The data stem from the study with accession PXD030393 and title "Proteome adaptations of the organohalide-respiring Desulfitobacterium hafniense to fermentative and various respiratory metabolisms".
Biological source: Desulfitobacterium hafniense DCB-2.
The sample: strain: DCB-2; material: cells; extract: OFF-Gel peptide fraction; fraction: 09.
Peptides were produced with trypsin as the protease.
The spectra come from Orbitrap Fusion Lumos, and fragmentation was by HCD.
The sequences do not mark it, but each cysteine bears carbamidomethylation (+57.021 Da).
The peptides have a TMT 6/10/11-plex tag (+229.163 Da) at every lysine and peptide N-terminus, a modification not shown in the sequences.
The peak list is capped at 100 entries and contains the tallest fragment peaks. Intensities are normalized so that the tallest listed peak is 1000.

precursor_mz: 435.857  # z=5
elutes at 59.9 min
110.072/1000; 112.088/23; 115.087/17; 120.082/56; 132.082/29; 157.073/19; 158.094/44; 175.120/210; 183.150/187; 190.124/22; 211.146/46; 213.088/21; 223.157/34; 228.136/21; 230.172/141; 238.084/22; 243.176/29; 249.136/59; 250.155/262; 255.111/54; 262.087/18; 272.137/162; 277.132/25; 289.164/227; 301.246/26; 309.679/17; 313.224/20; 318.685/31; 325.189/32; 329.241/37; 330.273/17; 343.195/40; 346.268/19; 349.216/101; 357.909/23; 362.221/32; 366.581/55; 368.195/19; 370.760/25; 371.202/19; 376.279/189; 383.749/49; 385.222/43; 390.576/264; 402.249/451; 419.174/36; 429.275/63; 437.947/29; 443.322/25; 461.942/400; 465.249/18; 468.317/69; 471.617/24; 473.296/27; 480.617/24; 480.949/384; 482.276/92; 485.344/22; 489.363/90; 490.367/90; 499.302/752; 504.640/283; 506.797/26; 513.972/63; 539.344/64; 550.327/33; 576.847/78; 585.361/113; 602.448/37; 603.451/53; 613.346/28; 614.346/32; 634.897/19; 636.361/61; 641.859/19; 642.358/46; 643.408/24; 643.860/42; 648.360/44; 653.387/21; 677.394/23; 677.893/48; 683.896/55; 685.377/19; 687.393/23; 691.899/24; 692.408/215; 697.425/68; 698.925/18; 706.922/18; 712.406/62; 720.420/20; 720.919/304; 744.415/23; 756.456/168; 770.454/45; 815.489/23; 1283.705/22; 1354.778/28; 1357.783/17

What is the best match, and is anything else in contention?
VRPDKDVDGVHPINR
Conf.: 0.99
Other contenders: none

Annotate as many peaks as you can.
110.072: immonium H, 499.302: y4, 402.249: y3, 461.942: b8³⁺, 480.949: b9³⁺, 720.919: b9²⁺, 390.576: b6³⁺, 250.155: y4²⁺, 289.164: y2, 692.408: b8²⁺, 175.120: y1, 183.150: internal PI-CO, 272.137: y2-NH3, 230.172: tag ion, 585.361: b6²⁺, 349.216: b4²⁺, 482.276: y4-NH3, 576.847: b6-NH3²⁺, 468.317: b2-NH3, 697.425: b4, 513.972: b10³⁺, 712.406: b9-NH3²⁺, 636.361: y5, 683.896: b8-NH3²⁺, 211.146: internal PI, 770.454: b10²⁺, 158.094: y1-NH3, 385.222: y3-NH3, 329.241: b1, 325.189: internal PIN, 318.685: y5²⁺, 243.176: b2²⁺, 473.296: internal DK, 301.246: a1, 687.393: internal DKDV, 112.088: immonium R-NH3, 485.344: b2, 228.136: internal IN, 213.088: internal PD, 634.897: b7²⁺, 685.377: internal PDKD